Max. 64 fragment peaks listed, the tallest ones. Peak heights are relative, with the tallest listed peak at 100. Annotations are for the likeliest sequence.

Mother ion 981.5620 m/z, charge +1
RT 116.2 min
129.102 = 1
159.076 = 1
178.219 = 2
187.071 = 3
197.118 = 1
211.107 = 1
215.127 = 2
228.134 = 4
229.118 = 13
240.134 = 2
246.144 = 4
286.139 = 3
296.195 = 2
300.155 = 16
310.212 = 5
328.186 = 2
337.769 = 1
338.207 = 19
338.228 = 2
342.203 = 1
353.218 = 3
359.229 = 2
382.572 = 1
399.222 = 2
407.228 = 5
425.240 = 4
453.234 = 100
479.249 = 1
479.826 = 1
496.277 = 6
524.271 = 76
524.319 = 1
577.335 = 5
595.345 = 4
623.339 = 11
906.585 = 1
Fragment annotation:
159.076: internal DA-CO
187.071: internal DA
228.134: y2-H2O
229.118: internal ID
246.144: y2
286.139: internal DAV
300.155: internal IDA
310.212: a3
338.207: b3
342.203: internal LID
359.229: y3
399.222: internal IDAV
425.240: a4
453.234: b4
496.277: a5
524.271: b5
595.345: a6
623.339: b6
Match: (pyro)-QLIDAVLNL
Chance of being right: 0.99
Mods: cyclisation to pyroglutamate on the N-terminus
Elemental formula: C45H76N10O14
Calculated monoisotopic mass: 980.5542 Da
Share of listed intensity explained: 89%
Bonds covered: 5 of 8
Protein: Integrator complex subunit 1 (INTS1, Q8N201)
Organism: Homo sapiens
Precursor neutral mass: 980.555 Da
Stretches of unproven order: Q1-I3, N8-L9

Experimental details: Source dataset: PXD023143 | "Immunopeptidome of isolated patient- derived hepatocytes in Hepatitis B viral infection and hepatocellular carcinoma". The sample was prepared from Homo sapiens. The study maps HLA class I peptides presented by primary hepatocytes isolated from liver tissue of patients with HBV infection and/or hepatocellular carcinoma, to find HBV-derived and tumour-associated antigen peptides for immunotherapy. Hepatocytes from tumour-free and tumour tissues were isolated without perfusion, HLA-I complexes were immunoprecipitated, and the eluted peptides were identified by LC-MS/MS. Sample conditions: extract: HLA-I bound peptides (immunoprecipitation). Which protease was used? None; the peptides were measured undigested. The measurements used Orbitrap Fusion Lumos as the mass spectrometer and HCD for fragmentation.